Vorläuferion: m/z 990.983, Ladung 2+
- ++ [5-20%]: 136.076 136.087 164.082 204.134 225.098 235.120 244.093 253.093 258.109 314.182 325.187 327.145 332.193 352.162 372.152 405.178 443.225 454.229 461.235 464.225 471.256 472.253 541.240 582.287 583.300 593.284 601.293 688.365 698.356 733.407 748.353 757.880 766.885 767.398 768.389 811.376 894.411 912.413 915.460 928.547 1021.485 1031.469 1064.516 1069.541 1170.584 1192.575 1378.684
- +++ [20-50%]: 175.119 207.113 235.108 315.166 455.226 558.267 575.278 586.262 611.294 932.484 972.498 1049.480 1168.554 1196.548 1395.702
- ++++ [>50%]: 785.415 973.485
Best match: AYVDHPQTHFPLNEQGK
Confidence: 99%
Modifications: none | Calculated monoisotopic mass: 1979.9490 Da | Cleavages seen: 12 of 16 | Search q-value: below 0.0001 | Protein: 33 kDa chaperonin (hslO, P64400) | Species: Staphylococcus aureus
Peaks accounted for:
136.076	imm Y
204.134	y2
207.113	a2
225.098	internal DH-CO
235.108	b2
235.120	internal HP
244.093	internal NE
253.093	internal DH
258.109	internal EQ
314.182	y3-H2O
315.166	y3-NH3
325.187	internal PLN
332.193	y3
352.162	internal VDH
372.152	internal NEQ
443.225	y4-H2O
454.229	internal PLNE
461.235	y4
464.225	internal HPQT
472.253	internal FPLN
558.267	a5
575.278	y5
582.287	internal PLNEQ
586.262	b5
611.294	internal PQTHF
688.365	y6
698.356	y12(2+)
757.880	y13-H2O(2+)
766.885	y13(2+)
767.398	y7-H2O
768.389	y7-NH3
785.415	y7
811.376	b7
894.411	b8-H2O
912.413	b8
915.460	y8-NH3
932.484	y8
1021.485	a9
1031.469	b9-H2O
1049.480	b9
1069.541	y9
1168.554	a10
1170.584	y10
1196.548	b10
1378.684	y12-NH3
1395.702	y12

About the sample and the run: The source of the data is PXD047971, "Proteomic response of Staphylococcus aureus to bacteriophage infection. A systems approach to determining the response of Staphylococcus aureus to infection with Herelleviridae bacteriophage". The sample material stems from Staphylococcus aureus. Recorded for this sample: strain: SA191REV (sequence type 239); material: cells; medium: LB. The digesting enzyme was trypsin. Acquisition instrument: Q Exactive HF.